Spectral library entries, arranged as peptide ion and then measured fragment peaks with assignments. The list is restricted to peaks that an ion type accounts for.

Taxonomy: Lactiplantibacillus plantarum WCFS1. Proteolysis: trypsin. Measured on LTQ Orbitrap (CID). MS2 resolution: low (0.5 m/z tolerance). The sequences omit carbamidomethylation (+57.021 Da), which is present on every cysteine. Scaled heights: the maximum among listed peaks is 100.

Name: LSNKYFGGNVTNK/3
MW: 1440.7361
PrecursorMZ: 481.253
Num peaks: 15
201.12 8 b2
315.23 4 b3
362.24 26 y3
409.94 9 y8-H2O++
461.29 7 y4
540.63 9 b10++
606.34 7 b5
621.35 100 y11++
632.43 7 y6
664.80 93 y12++
689.36 23 y7
690.48 2 y7 13C
836.38 3 y8
867.53 3 b8
999.57 3 y9
Confidence in the match: 99%